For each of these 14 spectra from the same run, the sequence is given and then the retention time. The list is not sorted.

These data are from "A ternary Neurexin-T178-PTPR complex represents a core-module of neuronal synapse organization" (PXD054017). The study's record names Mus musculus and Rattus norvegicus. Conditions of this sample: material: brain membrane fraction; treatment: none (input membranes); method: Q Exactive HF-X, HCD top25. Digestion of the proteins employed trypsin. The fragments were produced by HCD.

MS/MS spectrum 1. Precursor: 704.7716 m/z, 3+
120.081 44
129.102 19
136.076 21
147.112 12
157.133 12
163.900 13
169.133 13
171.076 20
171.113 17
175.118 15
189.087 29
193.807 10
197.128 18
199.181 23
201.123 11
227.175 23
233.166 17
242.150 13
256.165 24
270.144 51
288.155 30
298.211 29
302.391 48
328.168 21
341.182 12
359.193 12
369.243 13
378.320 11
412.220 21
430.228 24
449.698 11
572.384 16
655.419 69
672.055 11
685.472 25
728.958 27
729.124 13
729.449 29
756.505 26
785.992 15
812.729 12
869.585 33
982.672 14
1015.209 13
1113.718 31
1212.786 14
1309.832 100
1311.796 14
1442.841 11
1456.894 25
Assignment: STVAAIIFPVMILALVAVRK [almost certain, 99%]
Fragment assignments: 120.081 is F immonium | 129.102 is y1-H2O | 147.112 is y1 | 169.133 is int(PV-CO) | 171.076 is b2-H2O | 171.113 is int(VA) | 189.087 is b2 | 197.128 is int(PV) | 199.181 is int(II-CO) | 201.123 is int(TV) | 227.175 is int(II) | 242.150 is int(VAA) | 256.165 is int(AAI) | 270.144 is b3-H2O | 288.155 is b3 | 298.211 is int(AII) | 328.168 is int(PVM) | 341.182 is b4-H2O | 359.193 is b4 | 369.243 is int(AAII) | 412.220 is b5-H2O | 430.228 is b5 | 572.384 is y5 | 655.419 is y12^2 | 685.472 is y6 | 728.958 is y13^2 | 729.449 is y13^2 isotope | 756.505 is y7 | 869.585 is y8 | 982.672 is y9 | 1113.718 is y10 | 1212.786 is y11 | 1309.832 is y12 | 1456.894 is y13
Elution time: 155.4 minutes

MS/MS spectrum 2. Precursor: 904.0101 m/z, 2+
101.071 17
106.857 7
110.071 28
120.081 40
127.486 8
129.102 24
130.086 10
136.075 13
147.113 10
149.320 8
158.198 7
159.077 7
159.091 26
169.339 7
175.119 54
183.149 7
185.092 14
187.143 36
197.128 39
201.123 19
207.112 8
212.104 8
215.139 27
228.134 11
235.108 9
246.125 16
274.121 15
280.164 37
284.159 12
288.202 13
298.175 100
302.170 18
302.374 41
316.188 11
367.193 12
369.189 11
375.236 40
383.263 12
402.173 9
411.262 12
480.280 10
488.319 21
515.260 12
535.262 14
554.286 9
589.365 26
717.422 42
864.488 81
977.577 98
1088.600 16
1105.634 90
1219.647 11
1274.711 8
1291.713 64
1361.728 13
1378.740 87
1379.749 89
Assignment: LTTLSWQLFQTLSLR [almost certain, 99%]
Fragment assignments: 101.071 is Q immonium | 120.081 is F immonium | 159.091 is W immonium | 175.119 is y1 | 187.143 is a2 | 197.128 is b2-H2O | 201.123 is int(LS) | 215.139 is b2 | 246.125 is int(SW-CO) | 274.121 is int(SW) | 284.159 is int(TLS-H2O) | 288.202 is y2 | 298.175 is b3-H2O | 302.170 is int(TLS) | 316.188 is b3 | 375.236 is y3 | 402.173 is int(SWQ) | 411.262 is b4-H2O | 488.319 is y4 | 515.260 is int(LSWQ) | 589.365 is y5 | 717.422 is y6 | 864.488 is y7 | 977.577 is y8 | 1088.600 is y9-NH3 | 1105.634 is y9 | 1291.713 is y10 | 1361.728 is y11-NH3 | 1378.740 is y11 | 1379.749 is y11 isotope
Elution time: 137.5 minutes

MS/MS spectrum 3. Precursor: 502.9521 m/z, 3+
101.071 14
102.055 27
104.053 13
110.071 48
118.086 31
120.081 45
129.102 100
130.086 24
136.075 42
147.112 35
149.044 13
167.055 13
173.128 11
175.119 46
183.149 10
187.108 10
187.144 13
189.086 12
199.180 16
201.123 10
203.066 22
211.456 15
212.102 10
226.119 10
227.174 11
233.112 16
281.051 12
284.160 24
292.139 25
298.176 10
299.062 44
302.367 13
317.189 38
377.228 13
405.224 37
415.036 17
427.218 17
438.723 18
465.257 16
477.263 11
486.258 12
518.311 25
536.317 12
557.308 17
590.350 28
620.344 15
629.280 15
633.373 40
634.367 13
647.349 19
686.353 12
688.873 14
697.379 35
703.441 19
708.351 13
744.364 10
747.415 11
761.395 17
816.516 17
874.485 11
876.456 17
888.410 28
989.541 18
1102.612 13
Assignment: LPGHLLENPNFKK [almost certain, 99%]
Fragment assignments: 102.055 is E immonium | 110.071 is H immonium | 120.081 is F immonium | 129.102 is y1-H2O | 130.086 is y1-NH3 | 147.112 is y1 | 183.149 is a2 | 292.139 is int(PGH) | 317.189 is y5^2 | 377.228 is a4 | 405.224 is b4 | 438.723 is y7^2 | 465.257 is y12^3 | 477.263 is b9-H2O^2 | 486.258 is b9^2 | 518.311 is b5 | 536.317 is y4 | 620.344 is y10^2 | 633.373 is y5 | 634.367 is y5 isotope | 647.349 is int(PGHLLE) | 688.873 is y12-NH3^2 | 697.379 is y12^2 | 747.415 is y6 | 874.485 is b8 | 876.456 is y7 | 989.541 is y8 | 1102.612 is y9
Elution time: 63.0 minutes

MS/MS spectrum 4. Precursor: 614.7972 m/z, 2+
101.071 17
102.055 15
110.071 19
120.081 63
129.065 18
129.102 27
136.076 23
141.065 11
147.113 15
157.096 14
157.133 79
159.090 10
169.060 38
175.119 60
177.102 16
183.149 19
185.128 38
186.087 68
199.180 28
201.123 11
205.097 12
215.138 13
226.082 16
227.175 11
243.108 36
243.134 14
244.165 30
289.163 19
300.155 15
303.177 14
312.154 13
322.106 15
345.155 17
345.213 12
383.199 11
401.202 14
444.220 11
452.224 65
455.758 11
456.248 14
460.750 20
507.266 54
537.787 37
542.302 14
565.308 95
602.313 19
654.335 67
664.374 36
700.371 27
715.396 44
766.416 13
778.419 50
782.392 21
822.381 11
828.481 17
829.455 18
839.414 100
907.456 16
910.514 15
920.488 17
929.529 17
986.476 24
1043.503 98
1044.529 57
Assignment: GQGFGQFGFQR [almost certain, 99%]
Fragment assignments: 101.071 is Q immonium | 120.081 is F immonium | 169.060 is b2-NH3 | 175.119 is y1 | 186.087 is b2 | 226.082 is b3-NH3 | 243.108 is b3 | 303.177 is y2 | 507.266 is y4 | 654.335 is y5 | 782.392 is y6 | 822.381 is y7-NH3 | 839.414 is y7 | 986.476 is y8 | 1043.503 is y9
Elution time: 84.5 minutes

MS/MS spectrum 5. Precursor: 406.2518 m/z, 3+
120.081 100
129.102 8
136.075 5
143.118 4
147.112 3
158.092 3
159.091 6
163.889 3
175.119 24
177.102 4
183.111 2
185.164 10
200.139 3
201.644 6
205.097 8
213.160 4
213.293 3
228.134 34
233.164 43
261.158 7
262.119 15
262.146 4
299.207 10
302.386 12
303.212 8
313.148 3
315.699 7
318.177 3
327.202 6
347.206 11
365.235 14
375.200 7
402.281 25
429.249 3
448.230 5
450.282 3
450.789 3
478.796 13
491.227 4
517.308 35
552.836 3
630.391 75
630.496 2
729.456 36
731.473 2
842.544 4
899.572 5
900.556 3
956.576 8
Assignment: LFGGLVLDVKR [almost certain, 99%]
Fragment assignments: 120.081 is F immonium | 158.092 is y1-NH3 | 175.119 is y1 | 177.102 is int(FG-CO) | 185.164 is int(LV-CO) | 201.644 is y3^2 | 205.097 is int(FG) | 213.160 is int(LV) | 228.134 is int(GGL) | 233.164 is a2 | 261.158 is b2 | 262.119 is int(FGG) | 303.212 is y2 | 315.699 is y5^2 | 318.177 is b3 | 327.202 is int(GGLV) | 347.206 is a4 | 365.235 is y6^2 | 375.200 is b4 | 402.281 is y3 | 450.282 is y8^2 | 478.796 is y9^2 | 517.308 is y4 | 630.391 is y5 | 729.456 is y6 | 842.544 is y7 | 899.572 is y8 | 956.576 is y9
Elution time: 97.6 minutes

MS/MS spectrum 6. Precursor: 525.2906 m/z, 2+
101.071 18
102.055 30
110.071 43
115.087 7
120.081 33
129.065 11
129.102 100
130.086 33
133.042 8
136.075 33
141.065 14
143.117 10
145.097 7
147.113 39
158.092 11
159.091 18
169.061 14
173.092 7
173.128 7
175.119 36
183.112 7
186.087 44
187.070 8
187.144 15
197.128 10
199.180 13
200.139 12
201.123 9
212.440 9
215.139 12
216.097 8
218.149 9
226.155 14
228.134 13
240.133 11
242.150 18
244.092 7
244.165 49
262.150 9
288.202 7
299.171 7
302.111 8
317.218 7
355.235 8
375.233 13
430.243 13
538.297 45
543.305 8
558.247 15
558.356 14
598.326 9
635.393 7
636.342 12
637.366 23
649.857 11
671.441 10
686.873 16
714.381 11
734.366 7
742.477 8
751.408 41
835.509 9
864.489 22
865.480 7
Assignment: ANLNVYISR [almost certain, 99%]
Fragment assignments: 136.075 is Y immonium | 158.092 is a2 | 169.061 is b2-NH3 | 175.119 is y1 | 186.087 is b2 | 262.150 is y2 | 299.171 is b3 | 375.233 is y3 | 538.297 is y4 | 637.366 is y5 | 751.408 is y6 | 864.489 is y7 | 865.480 is y7 isotope
Elution time: 65.7 minutes

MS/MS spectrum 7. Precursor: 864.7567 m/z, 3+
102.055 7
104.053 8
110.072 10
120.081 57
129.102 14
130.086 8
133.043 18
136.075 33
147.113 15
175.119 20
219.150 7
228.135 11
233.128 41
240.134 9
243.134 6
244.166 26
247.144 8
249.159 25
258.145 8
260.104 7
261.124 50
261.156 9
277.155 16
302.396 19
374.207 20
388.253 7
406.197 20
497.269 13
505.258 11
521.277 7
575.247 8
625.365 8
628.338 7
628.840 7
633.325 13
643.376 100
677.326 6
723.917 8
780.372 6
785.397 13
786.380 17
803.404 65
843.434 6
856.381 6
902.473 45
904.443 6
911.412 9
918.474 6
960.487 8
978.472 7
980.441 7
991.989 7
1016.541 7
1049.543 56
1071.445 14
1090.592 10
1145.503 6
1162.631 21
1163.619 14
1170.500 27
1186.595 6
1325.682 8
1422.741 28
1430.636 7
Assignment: YLEVQYDC[+57.0215]VPYIFVC[+57.0215]PGTLQK [almost certain, 99%]
Fragment assignments: 102.055 is E immonium | 120.081 is F immonium | 129.102 is y1-H2O | 130.086 is y1-NH3 | 133.043 is C(cam) immonium | 136.075 is Y immonium | 147.113 is y1 | 219.150 is int(FV-CO) | 228.135 is int(VQ) | 233.128 is int(PY-CO) | 243.134 is int(LE) | 247.144 is int(FV) | 249.159 is a2 | 258.145 is y2-NH3 | 260.104 is int(C[+57.0215]V) | 261.124 is int(PY) | 261.156 is int(IF) | 277.155 is b2 | 374.207 is int(PYI) | 388.253 is y3 | 406.197 is b3 | 497.269 is int(PGTLQ) | 505.258 is b4 | 521.277 is int(PYIF) | 625.365 is y6-H2O | 633.325 is b5 | 643.376 is y6 | 780.372 is int(PYIFVC[+57.0215]) | 785.397 is y7-H2O | 786.380 is y7-NH3 | 803.404 is y7 | 902.473 is y8 | 911.412 is b7 | 1049.543 is y9 | 1071.445 is b8 | 1162.631 is y10 | 1163.619 is y10 isotope | 1170.500 is b9 | 1325.682 is y11 | 1422.741 is y12 | 1430.636 is b11
Elution time: 131.1 minutes

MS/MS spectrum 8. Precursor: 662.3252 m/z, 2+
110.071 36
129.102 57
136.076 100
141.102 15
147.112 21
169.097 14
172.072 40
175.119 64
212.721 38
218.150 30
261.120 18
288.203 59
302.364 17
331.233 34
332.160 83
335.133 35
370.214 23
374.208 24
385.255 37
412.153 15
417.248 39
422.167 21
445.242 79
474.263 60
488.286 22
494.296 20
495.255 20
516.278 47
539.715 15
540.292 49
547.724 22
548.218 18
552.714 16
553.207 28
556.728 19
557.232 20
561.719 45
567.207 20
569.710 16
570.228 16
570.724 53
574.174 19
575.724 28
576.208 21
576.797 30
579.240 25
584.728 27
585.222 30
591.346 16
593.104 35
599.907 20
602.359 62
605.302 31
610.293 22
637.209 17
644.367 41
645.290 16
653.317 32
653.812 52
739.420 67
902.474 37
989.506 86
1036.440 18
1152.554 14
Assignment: NGYSYHKGELR [almost certain, 99%]
Fragment assignments: 110.071 is H immonium | 136.076 is Y immonium | 172.072 is b2 | 175.119 is y1 | 288.203 is y2 | 335.133 is b3 | 370.214 is y6^2 | 417.248 is y3 | 422.167 is b4 | 474.263 is y4 | 495.255 is y8^2 | 557.232 is a5 | 567.207 is b5-H2O | 576.797 is y9^2 | 585.222 is b5 | 602.359 is y5 | 605.302 is y10^2 | 653.317 is prec-H2O^2 | 653.812 is prec-NH3^2 | 739.420 is y6 | 902.474 is y7 | 989.506 is y8 | 1036.440 is b9 | 1152.554 is y9
Elution time: 27.6 minutes

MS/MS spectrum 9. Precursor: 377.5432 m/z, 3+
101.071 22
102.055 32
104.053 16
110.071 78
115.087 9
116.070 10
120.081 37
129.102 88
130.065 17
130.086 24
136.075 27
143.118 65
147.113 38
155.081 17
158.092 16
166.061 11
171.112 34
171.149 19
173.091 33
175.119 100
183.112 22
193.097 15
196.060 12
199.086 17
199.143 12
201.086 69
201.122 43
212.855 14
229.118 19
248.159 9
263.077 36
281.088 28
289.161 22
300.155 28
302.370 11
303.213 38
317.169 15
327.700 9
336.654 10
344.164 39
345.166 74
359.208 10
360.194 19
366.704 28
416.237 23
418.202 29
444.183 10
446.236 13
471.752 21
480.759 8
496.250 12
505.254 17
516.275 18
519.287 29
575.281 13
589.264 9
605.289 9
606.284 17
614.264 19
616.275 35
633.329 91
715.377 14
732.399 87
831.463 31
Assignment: VAEVVNSEKR [almost certain, 99%]
Fragment assignments: 102.055 is E immonium | 143.118 is a2 | 158.092 is y1-NH3 | 171.112 is b2 | 175.119 is y1 | 300.155 is b3 | 303.213 is y2 | 317.169 is y5^2 | 366.704 is y6^2 | 416.237 is y7^2 | 471.752 is y8-H2O^2 | 480.759 is y8^2 | 516.275 is y9^2 | 519.287 is y4 | 633.329 is y5 | 715.377 is y6-NH3 | 732.399 is y6 | 831.463 is y7
Elution time: 20.7 minutes

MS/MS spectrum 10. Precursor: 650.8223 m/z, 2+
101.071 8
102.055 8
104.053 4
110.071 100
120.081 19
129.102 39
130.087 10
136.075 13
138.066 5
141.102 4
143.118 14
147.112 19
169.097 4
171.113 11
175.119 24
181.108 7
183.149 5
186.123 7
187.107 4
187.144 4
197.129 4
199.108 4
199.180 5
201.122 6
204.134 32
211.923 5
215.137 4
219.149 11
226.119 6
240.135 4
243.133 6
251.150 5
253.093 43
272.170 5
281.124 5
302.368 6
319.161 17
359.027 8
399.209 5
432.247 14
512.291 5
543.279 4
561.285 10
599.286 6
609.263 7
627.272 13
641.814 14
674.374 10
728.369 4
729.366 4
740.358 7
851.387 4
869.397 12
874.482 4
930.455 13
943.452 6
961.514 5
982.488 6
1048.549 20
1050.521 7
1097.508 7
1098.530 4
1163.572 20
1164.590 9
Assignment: HDSSSILELDGK [almost certain, 99%]
Fragment assignments: 102.055 is E immonium | 110.071 is H immonium | 129.102 is y1-H2O | 130.087 is y1-NH3 | 147.112 is y1 | 186.123 is y2-H2O | 187.107 is y2-NH3 | 201.122 is int(SI) | 204.134 is y2 | 215.137 is int(LE-CO) | 243.133 is int(LE) | 253.093 is b2 | 319.161 is y3 | 432.247 is y4 | 543.279 is y5-H2O | 561.285 is y5 | 609.263 is b6-H2O | 627.272 is b6 | 641.814 is prec-H2O^2 | 674.374 is y6 | 740.358 is b7 | 851.387 is b8-H2O | 869.397 is b8 | 874.482 is y8 | 961.514 is y9 | 982.488 is b9 | 1048.549 is y10 | 1097.508 is b10 | 1163.572 is y11 | 1164.590 is y11 isotope
Elution time: 64.4 minutes

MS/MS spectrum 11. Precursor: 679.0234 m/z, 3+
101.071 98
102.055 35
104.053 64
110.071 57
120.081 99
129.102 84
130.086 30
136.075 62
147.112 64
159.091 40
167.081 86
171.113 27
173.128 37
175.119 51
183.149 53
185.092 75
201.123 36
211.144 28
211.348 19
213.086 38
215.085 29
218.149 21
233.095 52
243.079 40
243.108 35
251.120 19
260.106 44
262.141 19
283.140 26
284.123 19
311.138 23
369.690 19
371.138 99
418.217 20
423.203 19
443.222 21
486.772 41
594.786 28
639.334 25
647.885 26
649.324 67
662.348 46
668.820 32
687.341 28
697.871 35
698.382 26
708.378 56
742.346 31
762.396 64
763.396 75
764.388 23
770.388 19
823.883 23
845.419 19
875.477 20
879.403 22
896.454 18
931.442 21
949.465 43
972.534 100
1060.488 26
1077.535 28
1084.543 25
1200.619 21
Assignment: SLNQPTPPPMPILSQSEAK [almost certain, 99%]
Fragment assignments: 101.071 is Q immonium | 102.055 is E immonium | 104.053 is M immonium | 129.102 is y1-H2O | 130.086 is y1-NH3 | 147.112 is y1 | 173.128 is a2 | 201.123 is b2 | 218.149 is y2 | 423.203 is int(PPPM) | 443.222 is b4 | 486.772 is y9^2 | 649.324 is y6 | 697.871 is y13^2 | 698.382 is y13^2 isotope | 762.396 is y7 | 875.477 is y8 | 972.534 is y9 | 1200.619 is y11
Elution time: 94.6 minutes

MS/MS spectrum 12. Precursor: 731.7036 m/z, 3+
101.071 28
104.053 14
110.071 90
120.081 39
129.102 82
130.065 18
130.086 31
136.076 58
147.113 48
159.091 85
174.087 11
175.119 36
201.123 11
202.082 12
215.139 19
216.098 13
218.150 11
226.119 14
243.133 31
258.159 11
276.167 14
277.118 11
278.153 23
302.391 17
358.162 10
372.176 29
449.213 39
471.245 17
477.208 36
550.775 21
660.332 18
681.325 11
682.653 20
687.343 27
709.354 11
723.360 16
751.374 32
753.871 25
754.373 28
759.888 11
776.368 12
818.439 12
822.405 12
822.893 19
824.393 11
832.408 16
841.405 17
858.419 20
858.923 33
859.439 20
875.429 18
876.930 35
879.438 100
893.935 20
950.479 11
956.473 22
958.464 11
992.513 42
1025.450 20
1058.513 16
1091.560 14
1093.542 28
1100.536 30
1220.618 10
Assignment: [-17.0265]-QLDHPLPTAHPQVTYAYMK [highly likely, 90%]
Fragment assignments: 101.071 is Q immonium | 104.053 is M immonium | 110.071 is H immonium | 129.102 is y1-H2O | 130.086 is y1-NH3 | 136.076 is Y immonium | 147.113 is y1 | 201.123 is int(VT) | 226.119 is int(PQ) | 278.153 is y2 | 449.213 is a4 | 477.208 is b4 | 550.775 is y9^2 | 660.332 is int(PQVTYA) | 687.343 is b6 | 709.354 is b13^2 | 751.374 is b14-NH3^2 | 753.871 is y13^2 | 754.373 is y13^2 isotope | 759.888 is b14^2 | 776.368 is y6 | 832.408 is b15-H2O^2 | 841.405 is b15^2 | 858.419 is y7-NH3 | 858.923 is y15^2 | 859.439 is y15^2 isotope | 875.429 is y7 | 876.930 is b16^2 | 956.473 is b9 | 958.464 is b17^2 | 1093.542 is b10 | 1100.536 is y9
Elution time: 88.0 minutes

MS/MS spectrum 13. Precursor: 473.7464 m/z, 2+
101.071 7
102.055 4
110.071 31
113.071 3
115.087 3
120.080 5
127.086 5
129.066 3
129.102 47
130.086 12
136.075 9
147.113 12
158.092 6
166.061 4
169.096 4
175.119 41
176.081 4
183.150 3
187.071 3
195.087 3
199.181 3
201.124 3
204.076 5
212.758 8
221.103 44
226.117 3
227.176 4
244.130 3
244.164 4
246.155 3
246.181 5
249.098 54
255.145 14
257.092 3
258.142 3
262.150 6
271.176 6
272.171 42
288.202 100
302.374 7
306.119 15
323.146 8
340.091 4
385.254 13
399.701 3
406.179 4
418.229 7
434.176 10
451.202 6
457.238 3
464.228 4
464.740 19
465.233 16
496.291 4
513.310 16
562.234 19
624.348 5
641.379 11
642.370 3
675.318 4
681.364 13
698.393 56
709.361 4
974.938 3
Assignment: [-17.0265]-QHGQQLPR [almost certain, 99%]
Fragment assignments: 101.071 is Q immonium | 110.071 is H immonium | 158.092 is y1-NH3 | 175.119 is y1 | 195.087 is int(HG) | 221.103 is a2 | 249.098 is b2 | 255.145 is y2-NH3 | 272.171 is y2 | 306.119 is b3 | 323.146 is int(HGQ) | 385.254 is y3 | 406.179 is a4 | 418.229 is y7^2 | 434.176 is b4 | 451.202 is int(HGQQ) | 464.740 is prec-H2O^2 | 465.233 is prec-NH3^2 | 496.291 is y4-NH3 | 513.310 is y4 | 562.234 is b5 | 624.348 is y5-NH3 | 675.318 is b6 | 681.364 is y6-NH3 | 698.393 is y6
Elution time: 27.1 minutes

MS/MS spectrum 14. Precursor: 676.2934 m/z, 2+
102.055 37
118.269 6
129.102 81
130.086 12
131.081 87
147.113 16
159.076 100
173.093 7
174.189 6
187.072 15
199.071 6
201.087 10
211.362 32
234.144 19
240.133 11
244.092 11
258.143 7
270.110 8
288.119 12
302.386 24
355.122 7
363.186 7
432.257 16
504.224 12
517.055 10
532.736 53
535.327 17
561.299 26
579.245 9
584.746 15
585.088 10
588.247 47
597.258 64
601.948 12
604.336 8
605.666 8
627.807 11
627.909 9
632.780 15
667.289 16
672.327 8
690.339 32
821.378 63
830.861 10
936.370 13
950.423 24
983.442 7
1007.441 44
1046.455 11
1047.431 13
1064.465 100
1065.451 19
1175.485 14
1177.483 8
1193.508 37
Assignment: SAEGGEMEEREK [almost certain, 99%]
Fragment assignments: 102.055 is E immonium | 129.102 is y1-H2O | 130.086 is y1-NH3 | 131.081 is a2 | 147.113 is y1 | 159.076 is b2 | 173.093 is int(AE-CO) | 187.072 is int(EG) | 201.087 is int(AE) | 244.092 is int(EGG) | 258.143 is y2-H2O | 270.110 is b3-H2O | 288.119 is b3 | 432.257 is y3 | 504.224 is y8^2 | 532.736 is y9^2 | 561.299 is y4 | 588.247 is y10-H2O^2 | 597.258 is y10^2 | 632.780 is y11^2 | 667.289 is prec-H2O^2 | 672.327 is y5-H2O | 690.339 is y5 | 821.378 is y6 | 950.423 is y7 | 1007.441 is y8 | 1046.455 is y9-H2O | 1047.431 is y9-NH3 | 1064.465 is y9 | 1065.451 is y9 isotope | 1193.508 is y10
Elution time: 18.2 minutes